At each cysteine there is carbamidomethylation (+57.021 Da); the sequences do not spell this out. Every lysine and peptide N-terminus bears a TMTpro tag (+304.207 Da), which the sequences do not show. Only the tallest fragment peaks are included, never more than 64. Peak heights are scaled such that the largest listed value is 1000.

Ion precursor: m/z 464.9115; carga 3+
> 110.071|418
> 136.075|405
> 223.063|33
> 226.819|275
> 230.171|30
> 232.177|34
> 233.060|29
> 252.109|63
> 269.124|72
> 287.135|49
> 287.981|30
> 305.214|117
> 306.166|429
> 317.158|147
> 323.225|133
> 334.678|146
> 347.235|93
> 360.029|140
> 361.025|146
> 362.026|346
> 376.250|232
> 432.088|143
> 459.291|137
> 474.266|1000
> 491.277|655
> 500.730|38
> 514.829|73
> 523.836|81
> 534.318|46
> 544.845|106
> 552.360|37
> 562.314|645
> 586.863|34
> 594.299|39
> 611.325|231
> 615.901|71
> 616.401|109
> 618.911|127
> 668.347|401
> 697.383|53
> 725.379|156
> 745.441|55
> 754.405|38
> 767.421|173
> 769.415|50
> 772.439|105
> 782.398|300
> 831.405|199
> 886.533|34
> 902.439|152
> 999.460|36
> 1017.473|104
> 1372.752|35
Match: AN[+0.9840]AYGHGIER (confident, 99%)
Modified residues: deamidation on N2
Elemental formula: C54[13C]7H94N16[15N]2O19
Calculated monoisotopic mass: 1391.7118 Da
Precursor error: +0.6 ppm
Share of listed intensity explained: 67%
Bond coverage: 6 of 9
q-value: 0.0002
Neutral mass: 1391.713 Da
Order not shown by the fragments: G7-R10
Identified fragments: 110.07 Imm-H | 136.08 Imm-Y | 252.11 int(GHG) | 287.14 y2-NH3 | 305.21 intact tag | 306.17 y5++ | 334.68 y6++ | 376.25 b1 | 474.27 y4 | 491.28 b2 | 500.73 y9-NH3++ | 534.32 a3 | 562.31 b3 | 594.30 y5-NH3 | 611.33 y5 | 668.35 y6 | 697.38 a4 | 725.38 b4 | 754.41 a5 | 782.40 b5 | 831.41 y7 | 902.44 y8 | 999.46 y9-H2O | 1017.47 y9

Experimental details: The peptides come from proteins digested with trypsin. Data acquired on Orbitrap Fusion Lumos.